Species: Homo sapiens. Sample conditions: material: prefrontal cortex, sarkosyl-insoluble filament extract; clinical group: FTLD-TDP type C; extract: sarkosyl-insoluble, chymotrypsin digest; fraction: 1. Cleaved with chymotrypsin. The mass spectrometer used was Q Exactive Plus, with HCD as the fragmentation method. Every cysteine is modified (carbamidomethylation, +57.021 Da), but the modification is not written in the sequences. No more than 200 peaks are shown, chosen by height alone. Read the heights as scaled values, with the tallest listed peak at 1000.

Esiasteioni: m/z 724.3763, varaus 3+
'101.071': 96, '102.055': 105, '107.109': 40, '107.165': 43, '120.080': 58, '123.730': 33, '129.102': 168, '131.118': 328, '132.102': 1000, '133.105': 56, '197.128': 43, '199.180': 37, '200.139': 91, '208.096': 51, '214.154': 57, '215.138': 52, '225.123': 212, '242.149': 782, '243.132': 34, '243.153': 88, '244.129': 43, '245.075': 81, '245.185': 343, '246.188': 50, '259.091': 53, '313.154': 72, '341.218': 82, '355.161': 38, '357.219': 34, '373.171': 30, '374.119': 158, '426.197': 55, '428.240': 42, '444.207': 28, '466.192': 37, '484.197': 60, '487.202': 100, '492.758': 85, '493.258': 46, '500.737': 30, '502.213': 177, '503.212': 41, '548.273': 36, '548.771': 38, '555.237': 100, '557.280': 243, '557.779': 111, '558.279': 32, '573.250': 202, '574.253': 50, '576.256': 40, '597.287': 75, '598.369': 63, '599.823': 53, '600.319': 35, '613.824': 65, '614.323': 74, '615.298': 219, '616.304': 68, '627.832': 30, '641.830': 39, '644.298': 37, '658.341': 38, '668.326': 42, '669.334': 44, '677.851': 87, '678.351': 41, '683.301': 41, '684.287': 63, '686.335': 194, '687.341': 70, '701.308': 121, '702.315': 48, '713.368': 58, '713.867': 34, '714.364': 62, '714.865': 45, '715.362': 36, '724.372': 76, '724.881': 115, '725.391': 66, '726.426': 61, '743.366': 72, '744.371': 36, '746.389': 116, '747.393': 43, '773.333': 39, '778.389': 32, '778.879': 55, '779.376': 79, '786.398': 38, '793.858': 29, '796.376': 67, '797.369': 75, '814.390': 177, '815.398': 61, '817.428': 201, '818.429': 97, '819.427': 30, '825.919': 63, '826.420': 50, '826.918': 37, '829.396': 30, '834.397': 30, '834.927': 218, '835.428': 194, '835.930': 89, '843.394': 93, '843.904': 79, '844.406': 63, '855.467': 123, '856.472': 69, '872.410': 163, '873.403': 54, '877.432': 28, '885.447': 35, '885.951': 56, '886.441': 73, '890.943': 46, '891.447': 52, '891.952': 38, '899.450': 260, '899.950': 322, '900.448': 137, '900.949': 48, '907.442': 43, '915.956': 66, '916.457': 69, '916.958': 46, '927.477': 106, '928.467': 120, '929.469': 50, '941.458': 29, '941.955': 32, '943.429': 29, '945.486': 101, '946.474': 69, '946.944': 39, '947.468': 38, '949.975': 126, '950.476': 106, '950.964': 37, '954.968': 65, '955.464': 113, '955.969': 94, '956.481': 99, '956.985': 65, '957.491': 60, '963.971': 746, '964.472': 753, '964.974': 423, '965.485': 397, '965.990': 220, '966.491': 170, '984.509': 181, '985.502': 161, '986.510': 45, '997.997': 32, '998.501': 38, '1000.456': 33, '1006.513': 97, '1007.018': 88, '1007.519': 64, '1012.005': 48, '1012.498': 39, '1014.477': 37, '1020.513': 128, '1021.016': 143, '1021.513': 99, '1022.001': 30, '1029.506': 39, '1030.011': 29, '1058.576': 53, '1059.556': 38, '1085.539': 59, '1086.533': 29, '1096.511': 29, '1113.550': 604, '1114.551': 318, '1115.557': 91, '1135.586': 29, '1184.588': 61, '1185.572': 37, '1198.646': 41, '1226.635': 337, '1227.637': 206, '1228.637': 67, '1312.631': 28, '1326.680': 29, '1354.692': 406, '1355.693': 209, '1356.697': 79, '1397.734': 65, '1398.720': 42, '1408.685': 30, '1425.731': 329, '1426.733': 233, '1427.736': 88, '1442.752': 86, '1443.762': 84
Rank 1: LQVTRQEEELQAKDEELL
Reliability: confident, 99%
Other contenders: -
Modifications: none | Chemical formula: C92H155N25O35 | Precursor error: -2.1 ppm | Explained intensity: 66% | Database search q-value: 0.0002 | Source protein: Myosin-10 (MYH10, P35580) | Protein's organism: Homo sapiens | Residues the ladder does not order: L1-Q2, T4-R5, K13-D14
Ions assigned: 101.07 [imm. Q]; 102.06 [imm. E]; 132.10 [y1+]; 133.11 [y1+ iso1]; 200.14 [AK internal]; 214.15 [a2+]; 215.14 [EL-CO internal]; 225.12 [b2-NH3+]; 242.15 [b2+]; 243.13 [EL internal]; 243.15 [b2+ iso1]; 244.13 [KD internal]; 245.08 [DE internal]; 245.19 [y2+]; 246.19 [y2+ iso1]; 259.09 [EE internal]; 341.22 [b3+]; 355.16 [KDE-H2O internal]; 373.17 [KDE internal]; 374.12 [DEE internal]; 428.24 [b7++]; 444.21 [AKDE internal]; 487.20 [DEEL internal]; 492.76 [b8++]; 493.26 [b8++ iso1]; 502.21 [KDEE internal]; 503.21 [KDEE internal iso1]; 548.27 [b9-H2O++]; 548.77 [b9-NH3++]; 557.28 [b9++]; 557.78 [b9++ iso1]; 558.28 [b9++ iso2]; 598.37 [b5+]; 613.82 [b10++]; 614.32 [b10++ iso1]; 669.33 [b11-NH3++]; 677.85 [b11++]; 678.35 [b11++ iso1]; 713.37 [b12++]; 713.87 [b12++ iso1]; 724.37 [precursor+++]; 726.43 [b6+]; 746.39 [y6+]; 747.39 [y6+ iso1]; 817.43 [y7+]; 818.43 [y7+ iso1]; 819.43 [y7+ iso2]; 825.92 [b14-H2O++]; 826.42 [b14-H2O++ iso1]; 826.92 [b14-H2O++ iso2]; 834.93 [b14++]; 835.43 [b14++ iso1]; 835.93 [b14++ iso2]; 855.47 [b7+]; 856.47 [b7+ iso1]; 890.94 [b15-NH3++]; 891.45 [b15-NH3++ iso1]; 891.95 [b15-NH3++ iso2]; 899.45 [b15++]; 899.95 [b15++ iso1]; 900.45 [b15++ iso2]; 900.95 [b15++ iso3]; 907.44 [y15-NH3++]; 915.96 [y15++]; 916.46 [y15++ iso1]; 916.96 [y15++ iso2]; 927.48 [y8-H2O+]; 928.47 [y8-NH3+]; 929.47 [y8-NH3+ iso1]; 945.49 [y8+]; 954.97 [b16-H2O++]; 955.46 [b16-NH3++]; 955.97 [b16-NH3++ iso1]; 963.97 [b16++]; 964.47 [b16++ iso1]; 964.97 [b16++ iso2]; 984.51 [b8+]; 1012.01 [b17-NH3++]; 1012.50 [b17-NH3++ iso1]; 1020.51 [b17++]; 1021.02 [b17++ iso1]; 1021.51 [b17++ iso2]; 1058.58 [y9+]; 1113.55 [b9+]; 1114.55 [b9+ iso1]; 1115.56 [b9+ iso2]; 1198.65 [a10+]; 1226.64 [b10+]; 1227.64 [b10+ iso1]; 1228.64 [b10+ iso2]; 1354.69 [b11+]; 1355.69 [b11+ iso1]; 1356.70 [b11+ iso2]; 1397.73 [a12+]; 1425.73 [b12+]; 1426.73 [b12+ iso1]; 1427.74 [b12+ iso2]